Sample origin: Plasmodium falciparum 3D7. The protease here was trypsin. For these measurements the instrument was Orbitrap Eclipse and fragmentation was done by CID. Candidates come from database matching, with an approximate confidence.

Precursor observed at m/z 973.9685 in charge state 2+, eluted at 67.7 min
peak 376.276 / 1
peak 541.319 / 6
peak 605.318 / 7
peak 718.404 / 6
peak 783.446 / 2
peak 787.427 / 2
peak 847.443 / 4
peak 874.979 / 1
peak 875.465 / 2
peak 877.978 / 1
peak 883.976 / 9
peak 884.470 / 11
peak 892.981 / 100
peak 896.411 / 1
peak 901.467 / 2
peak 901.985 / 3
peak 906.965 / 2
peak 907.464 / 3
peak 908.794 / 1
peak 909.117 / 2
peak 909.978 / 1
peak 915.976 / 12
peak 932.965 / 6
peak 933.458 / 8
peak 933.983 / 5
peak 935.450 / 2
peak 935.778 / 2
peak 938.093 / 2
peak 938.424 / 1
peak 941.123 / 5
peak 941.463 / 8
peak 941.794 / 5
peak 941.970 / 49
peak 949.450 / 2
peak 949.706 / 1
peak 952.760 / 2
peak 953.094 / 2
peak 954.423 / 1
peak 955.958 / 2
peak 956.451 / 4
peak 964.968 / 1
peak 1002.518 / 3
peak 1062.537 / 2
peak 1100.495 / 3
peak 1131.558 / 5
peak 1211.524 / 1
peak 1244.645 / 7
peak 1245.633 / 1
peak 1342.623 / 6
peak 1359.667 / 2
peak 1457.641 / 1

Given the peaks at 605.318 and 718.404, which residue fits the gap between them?
The two peaks differ by 113.086; this matches leucine or isoleucine (L/I), residue mass 113.084.

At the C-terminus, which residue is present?
Lysine [K].

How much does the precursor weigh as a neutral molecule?
The m/z less the proton mass (1.00728), all multiplied by 2, is 1945.922 Da.

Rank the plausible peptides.
#1 [+229.1629]-M[+15.9949]LDLETNS[+79.9663]NNNK[+229.1629] (confidence 0.99)

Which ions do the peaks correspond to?
376.276 y1; 1100.495 y7; 1342.623 y9; 605.318 b3; 718.404 b4; 847.443 b5; 1062.537 b7; 787.427 y5-H3PO4; 901.467 y6-H3PO4; 1002.518 y7-H3PO4; 1244.645 y9-H3PO4; 541.319 b3-CH4SO; 783.446 b5-CH4SO; 1131.558 b8-H3PO4; 1211.524 b8-H2O; 941.970 precursor-CH4SO 2+; 964.968 precursor-H2O 2+

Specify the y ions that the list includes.
y1, y7 and y9.

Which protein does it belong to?
AP2 domain transcription factor, putative (PF3D7_1107800, Q8IIS4), residues 1 to 12.

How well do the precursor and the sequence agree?
A theoretical m/z of 973.9684 puts the error at +0.1 ppm.